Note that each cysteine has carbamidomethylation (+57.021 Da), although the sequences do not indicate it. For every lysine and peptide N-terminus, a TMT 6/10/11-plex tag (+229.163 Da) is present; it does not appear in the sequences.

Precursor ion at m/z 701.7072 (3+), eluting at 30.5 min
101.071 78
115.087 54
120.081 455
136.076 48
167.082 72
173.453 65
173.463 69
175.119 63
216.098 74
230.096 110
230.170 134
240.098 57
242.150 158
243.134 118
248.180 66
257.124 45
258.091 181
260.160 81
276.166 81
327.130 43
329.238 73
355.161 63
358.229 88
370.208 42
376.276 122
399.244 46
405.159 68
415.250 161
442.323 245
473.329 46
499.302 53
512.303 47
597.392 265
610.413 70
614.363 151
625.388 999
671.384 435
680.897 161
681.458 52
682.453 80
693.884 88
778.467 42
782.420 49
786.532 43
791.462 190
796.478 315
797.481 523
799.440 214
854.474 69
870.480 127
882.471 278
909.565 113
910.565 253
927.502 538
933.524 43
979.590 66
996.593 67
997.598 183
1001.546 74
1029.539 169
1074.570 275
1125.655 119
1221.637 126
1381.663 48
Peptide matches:
1. QGPLPCFFGAQGPQITR, almost certain
Mass error: +3.0 ppm
Bond coverage: 14 of 16
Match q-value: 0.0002
Organism: Homo sapiens
Order not fixed by the main ion series: P13-I15
Explained peaks:
immonium Q: 101.071
immonium F: 120.081
y1: 175.119
int. PC-CO: 230.096
whole tag: 230.170
int. QI: 242.150
int. GAQ: 257.124
int. PC: 258.091
y2: 276.166
b1: 358.229
int. PCF: 405.159
b2: 415.250
y4-H2O: 499.302
b3: 512.303
a4: 597.392
y5: 614.363
b4: 625.388
y6: 671.384
y7-NH3: 782.420
y7: 799.440
a6: 854.474
y8: 870.480
b6: 882.471
y9: 927.502
a7: 1001.546
b7: 1029.539
y10: 1074.570
y11: 1221.637
y12: 1381.663

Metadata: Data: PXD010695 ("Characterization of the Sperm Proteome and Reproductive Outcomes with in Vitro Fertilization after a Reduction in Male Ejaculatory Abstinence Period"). Organism(s): Homo sapiens. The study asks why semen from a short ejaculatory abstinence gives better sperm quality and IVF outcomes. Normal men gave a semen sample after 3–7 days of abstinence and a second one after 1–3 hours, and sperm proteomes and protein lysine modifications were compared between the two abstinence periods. The sample was digested using trypsin. MS2 spectra: HCD, acquired on Orbitrap Fusion.